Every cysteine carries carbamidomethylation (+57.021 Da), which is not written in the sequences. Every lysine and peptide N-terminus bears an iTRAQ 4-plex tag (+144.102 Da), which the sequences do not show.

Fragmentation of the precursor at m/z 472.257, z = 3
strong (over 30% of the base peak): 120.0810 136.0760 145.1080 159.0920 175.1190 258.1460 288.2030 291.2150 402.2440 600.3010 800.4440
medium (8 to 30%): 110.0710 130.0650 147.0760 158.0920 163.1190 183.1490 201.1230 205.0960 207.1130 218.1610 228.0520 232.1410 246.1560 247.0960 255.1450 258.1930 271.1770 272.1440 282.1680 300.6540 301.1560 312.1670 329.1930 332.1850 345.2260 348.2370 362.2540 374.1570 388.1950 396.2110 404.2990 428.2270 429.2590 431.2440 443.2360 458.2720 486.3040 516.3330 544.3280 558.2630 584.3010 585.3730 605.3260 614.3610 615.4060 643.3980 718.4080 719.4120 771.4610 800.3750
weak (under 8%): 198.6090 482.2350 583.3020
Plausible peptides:
- HNFGPITTDIR (near certain)
Modifications: only the fixed ones; Elemental formula: C60[13C]3H99N18[15N]O18; Calculated mass: 1413.7486 Da; Intensity explained: 38%; Backbone bonds with an ion: 8 of 10; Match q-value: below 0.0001; Protein: Mitochondrial peptide methionine sulfoxide reductase (Msra, Q9D6Y7); Protein positions: 184-194; Taxon: Mus musculus; Measured neutral mass: 1413.749 Da; Stretches of unproven order: T7-D9
Ion assignments:
288.2030 → y2
175.1190 → y1
120.0810 → imm. F
145.1080 → whole tag
600.3010 → b4
605.3260 → y5
110.0710 → imm. H
158.0920 → y1-NH3
396.2110 → b2
300.6540 → b4++
282.1680 → b1
271.1770 → y2-NH3
272.1440 → b3++
718.4080 → y6
198.6090 → b2++

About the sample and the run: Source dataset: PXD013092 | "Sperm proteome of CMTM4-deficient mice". The sample was taken from Mus musculus. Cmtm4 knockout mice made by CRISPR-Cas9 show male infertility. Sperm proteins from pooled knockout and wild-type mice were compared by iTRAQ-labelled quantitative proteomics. Recorded for this sample: material: sperm; itraq mix: Cmtm4 knockout and wild type. Protein cleavage by trypsin. Instrument of acquisition: Q Exactive.